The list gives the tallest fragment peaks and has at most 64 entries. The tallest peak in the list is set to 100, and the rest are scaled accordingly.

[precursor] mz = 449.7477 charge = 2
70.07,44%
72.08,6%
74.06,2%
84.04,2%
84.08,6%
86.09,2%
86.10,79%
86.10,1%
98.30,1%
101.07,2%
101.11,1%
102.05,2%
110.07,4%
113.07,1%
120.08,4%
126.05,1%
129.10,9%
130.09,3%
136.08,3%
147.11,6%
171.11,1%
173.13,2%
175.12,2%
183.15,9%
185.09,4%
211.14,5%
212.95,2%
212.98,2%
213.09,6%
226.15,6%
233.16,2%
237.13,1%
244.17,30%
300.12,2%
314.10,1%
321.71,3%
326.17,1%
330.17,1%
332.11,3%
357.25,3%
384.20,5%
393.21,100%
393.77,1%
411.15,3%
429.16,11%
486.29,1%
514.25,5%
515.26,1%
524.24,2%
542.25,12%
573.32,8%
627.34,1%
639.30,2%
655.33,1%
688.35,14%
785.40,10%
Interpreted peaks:
mz,ion
147.11,y(1) +K
244.17,y(2) +P
357.25,y(3) +I
486.29,y(4) +E
573.32,y(5) +S
688.35,y(6) +D
785.40,y(7) +P
393.21,y(7)++
211.14,b(2) +LP
326.17,b(3) +D
542.25,b(5) +SE
655.33,b(6) +I
129.10,y(1)-H2O
130.09,y(1)-NH3
226.15,y(2)-H2O
384.20,y(7)-H2O++
524.24,b(5)-H2O
183.15,a(2)
514.25,a(5)
627.34,a(6)
185.09,PD-CO internal
213.09,PD internal
300.12,PDS internal
314.10,DSE-H2O internal
330.17,SEI internal
332.11,DSE internal
429.16,PDSE internal
639.30,PDSEIP internal
70.07,imm. P
84.04,imm. E-H2O
84.08,imm. K-NH3
86.10,imm. L/I
101.11,imm. K
102.05,imm. E
Hits:
* LPDSEIPK (confidence 99%)
Modifications: none
Chemical formula: C40H67N9O14
Mass error: +0.1 ppm
Intensity explained: 89%
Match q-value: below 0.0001
Source protein: ATP-dependent 6-phosphofructokinase (PFKP, E1BCW3)
Location: 520-527
Stretches of unproven order: none

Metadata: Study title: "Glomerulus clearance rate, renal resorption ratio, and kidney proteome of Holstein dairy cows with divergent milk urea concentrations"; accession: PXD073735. Sample source (organism): Bos taurus. Sample conditions: strain: German Holstein; material: kidney cortex and medulla; medium: total mixed ration, 15% crude protein. For digestion, trypsin was used. Spectra from Q Exactive HF.